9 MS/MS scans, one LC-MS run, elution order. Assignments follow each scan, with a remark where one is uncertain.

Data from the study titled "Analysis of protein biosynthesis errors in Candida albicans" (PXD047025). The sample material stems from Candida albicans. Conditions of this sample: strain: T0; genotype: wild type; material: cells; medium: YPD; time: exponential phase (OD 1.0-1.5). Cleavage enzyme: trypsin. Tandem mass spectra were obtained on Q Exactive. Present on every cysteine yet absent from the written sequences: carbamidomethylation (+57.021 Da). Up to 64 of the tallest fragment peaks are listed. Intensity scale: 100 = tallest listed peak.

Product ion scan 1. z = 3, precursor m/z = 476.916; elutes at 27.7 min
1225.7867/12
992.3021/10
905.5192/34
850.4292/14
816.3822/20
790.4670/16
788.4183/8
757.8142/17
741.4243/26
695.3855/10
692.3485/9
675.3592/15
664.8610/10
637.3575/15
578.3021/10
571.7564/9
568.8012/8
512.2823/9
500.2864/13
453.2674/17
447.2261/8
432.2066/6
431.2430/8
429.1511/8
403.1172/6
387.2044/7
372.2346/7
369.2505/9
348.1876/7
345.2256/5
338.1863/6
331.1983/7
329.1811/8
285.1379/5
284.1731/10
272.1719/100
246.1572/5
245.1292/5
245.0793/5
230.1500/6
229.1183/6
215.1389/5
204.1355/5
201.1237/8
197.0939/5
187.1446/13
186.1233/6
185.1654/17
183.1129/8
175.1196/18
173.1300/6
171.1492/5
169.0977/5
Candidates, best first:
1. VKNTEDELIDPR | 0.90
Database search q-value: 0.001 | From protein: Ribosome biogenesis regulatory protein (RRS1, A0A1D8PCC8) | Residues: 166-177
Identified fragments: y1 = 175.1196; y2 = 272.1719; y3 = 387.2044; y4 = 500.2864; b7 = 816.3822

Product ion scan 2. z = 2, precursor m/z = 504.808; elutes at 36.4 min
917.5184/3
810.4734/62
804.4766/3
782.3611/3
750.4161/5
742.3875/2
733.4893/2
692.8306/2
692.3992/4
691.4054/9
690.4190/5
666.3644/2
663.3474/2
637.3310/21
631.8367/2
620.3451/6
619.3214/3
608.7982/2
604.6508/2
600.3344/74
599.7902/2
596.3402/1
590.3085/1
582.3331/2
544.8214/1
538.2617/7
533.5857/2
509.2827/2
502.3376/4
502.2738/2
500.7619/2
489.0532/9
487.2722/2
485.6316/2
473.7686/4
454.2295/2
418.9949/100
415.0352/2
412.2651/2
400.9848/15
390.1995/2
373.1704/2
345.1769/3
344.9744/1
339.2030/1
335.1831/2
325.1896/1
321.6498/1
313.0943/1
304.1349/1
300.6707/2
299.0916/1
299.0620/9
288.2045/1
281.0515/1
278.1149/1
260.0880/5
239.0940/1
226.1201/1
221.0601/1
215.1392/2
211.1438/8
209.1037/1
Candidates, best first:
1. VVPIPLNEK | 0.80
2. another sequence or form | 0.20
Identified fragments: y3 = 390.1995; y5 = 600.3344; y5 2+ = 300.6707; y7 = 810.4734; y3-NH3 = 373.1704; y5-H2O = 582.3331; internal-PLN = 325.1896; internal-PLNE = 454.2295
Looks chimeric with: SGDIVESFR/2 at m/z 505.25, with b3 = 260.0880; y4 = 538.2617; y5 = 637.3310; y6 = 750.4161

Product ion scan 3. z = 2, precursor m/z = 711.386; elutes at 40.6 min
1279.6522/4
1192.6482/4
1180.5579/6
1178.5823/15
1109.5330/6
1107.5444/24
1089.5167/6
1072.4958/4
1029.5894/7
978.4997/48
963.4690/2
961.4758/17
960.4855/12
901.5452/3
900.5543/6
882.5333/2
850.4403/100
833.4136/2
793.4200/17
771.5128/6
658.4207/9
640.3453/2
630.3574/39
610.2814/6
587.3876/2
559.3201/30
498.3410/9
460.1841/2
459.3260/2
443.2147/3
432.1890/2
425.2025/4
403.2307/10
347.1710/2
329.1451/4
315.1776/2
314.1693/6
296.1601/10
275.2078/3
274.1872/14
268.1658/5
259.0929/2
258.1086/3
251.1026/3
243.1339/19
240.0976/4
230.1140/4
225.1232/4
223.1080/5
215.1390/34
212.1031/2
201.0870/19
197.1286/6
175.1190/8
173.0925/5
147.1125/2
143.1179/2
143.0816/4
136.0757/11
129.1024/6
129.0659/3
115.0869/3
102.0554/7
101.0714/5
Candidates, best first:
1. AASYEEIAQAIKK | 0.90
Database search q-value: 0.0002 | From protein: Glyceraldehyde-3-phosphate dehydrogenase (TDH3, Q5ADM7) | Residues: 251-263
Identified fragments: y1 = 147.1125; y2 = 275.2078; y4 = 459.3260; y5 = 587.3876; y6 = 658.4207; y7 = 771.5128; y8 = 900.5543; y9 = 1029.5894; y10 = 1192.6482; y11 2+ = 640.3453; b2 = 143.0816; b3 = 230.1140; y1-H2O = 129.1024; y8-H2O = 882.5333; b3-H2O = 212.1031; a2 = 115.0869; Q immonium = 101.0714; E immonium = 102.0554; Y immonium = 136.0757
Looks chimeric with: ELAEQGYAGVEVR/2 at m/z 710.86, with y1 = 175.1190; b2 = 243.1339; y2 = 274.1872; b3 = 314.1693; y3 = 403.2307; b4 = 443.2147; y5 = 559.3201; y6 = 630.3574; y7 = 793.4200; y8 = 850.4403; y9 = 978.4997; y10 = 1107.5444; y11 = 1178.5823

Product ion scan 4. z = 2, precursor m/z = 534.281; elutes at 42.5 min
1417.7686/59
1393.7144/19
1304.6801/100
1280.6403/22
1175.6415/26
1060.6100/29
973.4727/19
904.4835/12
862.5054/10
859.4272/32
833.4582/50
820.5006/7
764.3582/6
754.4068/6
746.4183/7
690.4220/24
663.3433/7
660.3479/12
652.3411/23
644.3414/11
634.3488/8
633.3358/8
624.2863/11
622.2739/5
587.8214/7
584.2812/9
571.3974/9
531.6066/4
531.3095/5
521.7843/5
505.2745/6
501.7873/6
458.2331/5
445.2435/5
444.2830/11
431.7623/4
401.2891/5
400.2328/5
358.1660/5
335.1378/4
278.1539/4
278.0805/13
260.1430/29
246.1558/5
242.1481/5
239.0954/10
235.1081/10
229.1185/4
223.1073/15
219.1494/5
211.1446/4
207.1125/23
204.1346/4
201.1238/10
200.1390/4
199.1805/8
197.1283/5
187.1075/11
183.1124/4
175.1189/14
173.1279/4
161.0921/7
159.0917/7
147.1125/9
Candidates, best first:
1. YASLQNIMK | 0.99
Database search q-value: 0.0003 | From protein: Probable electron transfer flavoprotein subunit beta (CAALFM_CR09510CA, A0A1D8PTZ6) | Residues: 202-210
Identified fragments: y1 = 147.1125; y2 = 278.1539; y4 = 505.2745; y5 = 633.3358; y6 = 746.4183; y7 = 833.4582; y8 = 904.4835; b2 = 235.1081; y2-H2O = 260.1430; a2 = 207.1125

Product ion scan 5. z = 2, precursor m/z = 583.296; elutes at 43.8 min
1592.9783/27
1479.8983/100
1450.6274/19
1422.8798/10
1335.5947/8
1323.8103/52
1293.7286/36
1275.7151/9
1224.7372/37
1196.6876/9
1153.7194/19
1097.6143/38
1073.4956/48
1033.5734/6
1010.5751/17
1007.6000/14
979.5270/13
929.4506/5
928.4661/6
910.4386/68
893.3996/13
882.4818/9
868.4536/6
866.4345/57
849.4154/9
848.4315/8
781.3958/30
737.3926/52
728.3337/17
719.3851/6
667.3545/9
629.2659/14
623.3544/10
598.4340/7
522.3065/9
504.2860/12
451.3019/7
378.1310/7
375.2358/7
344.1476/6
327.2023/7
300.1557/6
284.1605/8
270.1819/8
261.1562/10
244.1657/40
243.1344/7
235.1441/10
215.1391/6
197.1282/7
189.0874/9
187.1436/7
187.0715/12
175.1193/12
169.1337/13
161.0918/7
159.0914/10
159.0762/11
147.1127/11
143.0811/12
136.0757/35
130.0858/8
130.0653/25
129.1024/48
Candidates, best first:
1. DALENTFVTR | 0.99
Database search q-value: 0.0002
Identified fragments: y1 = 175.1193; y3 = 375.2358; y4 = 522.3065; y5 = 623.3544; y6 = 737.3926; y7 = 866.4345; y8 = 979.5270; b2 = 187.0715; b3 = 300.1557; y4-H2O = 504.2860; y6-H2O = 719.3851; y7-H2O = 848.4315; y7-NH3 = 849.4154; a2 = 159.0762

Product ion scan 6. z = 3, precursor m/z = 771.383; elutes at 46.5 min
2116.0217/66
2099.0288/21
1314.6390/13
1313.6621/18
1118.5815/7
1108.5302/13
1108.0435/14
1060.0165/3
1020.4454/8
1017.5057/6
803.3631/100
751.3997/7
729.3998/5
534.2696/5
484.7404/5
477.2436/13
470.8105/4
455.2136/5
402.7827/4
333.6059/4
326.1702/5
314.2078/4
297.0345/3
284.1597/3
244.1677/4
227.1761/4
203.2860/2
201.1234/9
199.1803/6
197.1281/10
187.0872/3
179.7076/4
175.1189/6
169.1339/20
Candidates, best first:
1. PVEELEDRVIITDPNDSTNR | 0.90
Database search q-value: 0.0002 | From protein: Glucose-6-phosphate 1-epimerase (CAALFM_C501230CA, Q5A1Q0) | Residues: 2-21
Identified fragments: y1 = 175.1189; y4 = 477.2436; y7 = 803.3631; y18 = 2116.0217; y19 2+ = 1108.0435; b2 = 197.1281; b3 = 326.1702; b4 = 455.2136; b8 2+ = 484.7404; b9 2+ = 534.2696; a2 = 169.1339; internal-II-CO = 199.1803; internal-II = 227.1761

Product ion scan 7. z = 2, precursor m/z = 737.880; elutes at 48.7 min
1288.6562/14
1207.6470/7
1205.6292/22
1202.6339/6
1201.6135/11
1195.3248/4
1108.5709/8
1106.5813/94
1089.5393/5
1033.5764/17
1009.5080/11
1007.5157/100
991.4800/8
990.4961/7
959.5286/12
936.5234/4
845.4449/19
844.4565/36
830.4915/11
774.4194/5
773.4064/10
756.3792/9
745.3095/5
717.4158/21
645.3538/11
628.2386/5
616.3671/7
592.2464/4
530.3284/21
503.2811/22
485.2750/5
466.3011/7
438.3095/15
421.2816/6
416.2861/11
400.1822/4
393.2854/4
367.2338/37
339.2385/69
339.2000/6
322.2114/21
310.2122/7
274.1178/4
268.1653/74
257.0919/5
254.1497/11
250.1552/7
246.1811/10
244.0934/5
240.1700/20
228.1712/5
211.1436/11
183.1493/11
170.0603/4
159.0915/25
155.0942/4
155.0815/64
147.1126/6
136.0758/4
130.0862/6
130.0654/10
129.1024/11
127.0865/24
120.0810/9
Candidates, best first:
1. WSGGQEITIGGEIK | 0.90
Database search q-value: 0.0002 | From protein: Glucose-6-phosphate 1-epimerase (CAALFM_C501230CA, Q5A1Q0) | Residues: 280-293
Identified fragments: y1 = 147.1126; y5 = 503.2811; y6 = 616.3671; y7 = 717.4158; y8 = 830.4915; y9 = 959.5286; y13 = 1288.6562; b2 = 274.1178; y1-H2O = 129.1024; y1-NH3 = 130.0862; y5-H2O = 485.2750; b6-NH3 = 628.2386; W immonium = 159.0915
Looks chimeric with: GPLVVYAQDNGIVK/2 at m/z 736.91, with b2 = 155.0815; y2 = 246.1811; b3 = 268.1653; b4 = 367.2338; y4 = 416.2861; b5 = 466.3011; y5 = 530.3284; y6 = 645.3538; y9 = 1007.5157; y10 = 1106.5813

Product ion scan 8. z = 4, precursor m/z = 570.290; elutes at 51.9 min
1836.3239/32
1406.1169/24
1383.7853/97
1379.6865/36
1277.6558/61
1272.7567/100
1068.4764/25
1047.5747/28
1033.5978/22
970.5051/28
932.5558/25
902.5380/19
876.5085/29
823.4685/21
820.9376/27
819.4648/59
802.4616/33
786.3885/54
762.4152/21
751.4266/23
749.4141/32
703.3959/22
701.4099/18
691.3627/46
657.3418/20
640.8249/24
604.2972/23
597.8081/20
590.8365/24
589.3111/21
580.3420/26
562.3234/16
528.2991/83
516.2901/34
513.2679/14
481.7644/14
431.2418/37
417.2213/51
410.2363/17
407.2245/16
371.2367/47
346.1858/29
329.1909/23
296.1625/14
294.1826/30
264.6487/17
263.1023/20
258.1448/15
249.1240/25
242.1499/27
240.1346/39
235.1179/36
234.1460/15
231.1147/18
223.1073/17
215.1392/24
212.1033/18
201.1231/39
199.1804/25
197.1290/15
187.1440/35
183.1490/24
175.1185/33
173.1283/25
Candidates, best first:
1. KEFEEFQEKLALEEPHFK | 0.90
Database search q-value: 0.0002 | From protein: Large ribosomal subunit protein uL23m (MRP20, A0A1D8PCJ1) | Residues: 97-114
Identified fragments: y2 = 294.1826; y3 = 431.2418; y4 = 528.2991; y4 2+ = 264.6487; y5 = 657.3418; y6 = 786.3885; y8 = 970.5051; b2 = 258.1448; b11 = 1379.6865; b2-H2O = 240.1346

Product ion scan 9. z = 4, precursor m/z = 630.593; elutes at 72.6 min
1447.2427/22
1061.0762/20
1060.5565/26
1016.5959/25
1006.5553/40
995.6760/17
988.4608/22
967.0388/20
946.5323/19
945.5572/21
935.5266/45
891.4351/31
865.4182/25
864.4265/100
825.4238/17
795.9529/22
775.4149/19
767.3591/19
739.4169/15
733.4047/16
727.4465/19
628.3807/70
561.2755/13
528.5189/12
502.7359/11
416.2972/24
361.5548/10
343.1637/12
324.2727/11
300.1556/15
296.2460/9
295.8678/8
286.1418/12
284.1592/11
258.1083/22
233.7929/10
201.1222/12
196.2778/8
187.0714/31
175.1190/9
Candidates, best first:
1. ISTVGELNDLFADKAFAVPDKIR | 0.90
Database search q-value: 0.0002 | From protein: Pyruvate decarboxylase (PDC11, P83779) | Residues: 516-538
Identified fragments: y1 = 175.1190; y3 = 416.2972; y5 = 628.3807; y6 = 727.4465; y8 = 945.5572; y9 = 1016.5959; y13 2+ = 739.4169; y14 2+ = 795.9529; y17 2+ = 967.0388; b2 = 201.1222; b3-H2O = 284.1592; internal-VGE = 286.1418; internal-GEL = 300.1556; internal-LND = 343.1637